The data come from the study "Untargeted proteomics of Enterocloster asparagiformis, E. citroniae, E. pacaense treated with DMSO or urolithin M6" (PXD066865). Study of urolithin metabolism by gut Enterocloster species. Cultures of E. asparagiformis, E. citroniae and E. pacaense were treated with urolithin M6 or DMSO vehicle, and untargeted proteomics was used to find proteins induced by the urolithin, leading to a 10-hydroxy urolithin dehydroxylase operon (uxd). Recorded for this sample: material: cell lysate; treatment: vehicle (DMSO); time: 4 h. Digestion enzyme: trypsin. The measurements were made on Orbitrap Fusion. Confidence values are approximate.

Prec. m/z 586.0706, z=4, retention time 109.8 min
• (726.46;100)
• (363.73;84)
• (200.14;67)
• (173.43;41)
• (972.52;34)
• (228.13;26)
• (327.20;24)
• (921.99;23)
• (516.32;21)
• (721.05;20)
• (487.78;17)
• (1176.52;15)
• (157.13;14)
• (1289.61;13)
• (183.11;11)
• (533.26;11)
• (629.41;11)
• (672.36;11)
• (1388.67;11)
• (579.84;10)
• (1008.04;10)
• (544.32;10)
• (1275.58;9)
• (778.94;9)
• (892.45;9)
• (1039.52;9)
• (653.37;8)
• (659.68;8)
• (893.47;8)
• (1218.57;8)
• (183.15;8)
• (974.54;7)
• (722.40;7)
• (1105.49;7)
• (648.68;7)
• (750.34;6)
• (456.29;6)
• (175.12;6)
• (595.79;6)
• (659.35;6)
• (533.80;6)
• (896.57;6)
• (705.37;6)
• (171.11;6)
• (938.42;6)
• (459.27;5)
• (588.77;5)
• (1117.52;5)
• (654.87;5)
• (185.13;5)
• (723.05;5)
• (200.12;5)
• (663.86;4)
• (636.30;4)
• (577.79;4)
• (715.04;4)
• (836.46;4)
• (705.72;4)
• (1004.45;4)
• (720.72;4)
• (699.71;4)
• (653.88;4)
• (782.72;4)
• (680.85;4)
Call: NLVATGNDIERDFGIPIVNKR - 99%
Elemental formula: C102H169N31O32; Calculated mass: 2340.2550 Da; Precursor mass error: -0.7 ppm; Bond coverage: 14 of 20; Residues the ladder does not order: N1-L2, E10-R11, D12-F13, G14-I15, V18-K20
Fragment ions:
• (726.46;100) <y6>
• (363.73;84) <y6^2>
• (200.14;67) <a2>
• (173.43;41) <?>
• (972.52;34) <y17^2>
• (228.13;26) <b2>
• (327.20;24) <b3>
• (921.99;23) <y16^2>
• (516.32;21) <y4>
• (721.05;20) <?>
• (487.78;17) <?>
• (1176.52;15) <?>
• (157.13;14) <?>
• (1289.61;13) <?>
• (183.11;11) <?>
• (533.26;11) <?>
• (629.41;11) <y5>
• (672.36;11) <y18^3>
• (1388.67;11) <?>
• (579.84;10) <y10^2>
• (1008.04;10) <y18^2>
• (544.32;10) <?>
• (1275.58;9) <?>
• (778.94;9) <y13^2>
• (892.45;9) <?>
• (1039.52;9) <?>
• (653.37;8) <?>
• (659.68;8) <?>
• (893.47;8) <y15^2>
• (1218.57;8) <?>
• (183.15;8) <?>
• (974.54;7) <?>
• (722.40;7) <y12^2>
• (1105.49;7) <?>
• (648.68;7) <y17^3>
• (750.34;6) <?>
• (456.29;6) <?>
• (175.12;6) <y1>
• (595.79;6) <?>
• (659.35;6) <?>
• (533.80;6) <?>
• (896.57;6) <y8>
• (705.37;6) <y19^3>
• (171.11;6) <int(VA)>
• (938.42;6) <?>
• (459.27;5) <?>
• (588.77;5) <?>
• (1117.52;5) <?>
• (654.87;5) <?>
• (185.13;5) <?>
• (723.05;5) <b20^3>
• (200.12;5) <?>
• (663.86;4) <?>
• (636.30;4) <?>
• (577.79;4) <?>
• (715.04;4) <?>
• (836.46;4) <y14^2>
• (705.72;4) <?>
• (1004.45;4) <?>
• (720.72;4) <?>
• (699.71;4) <?>
• (653.88;4) <?>
• (782.72;4) <?>
• (680.85;4) <?>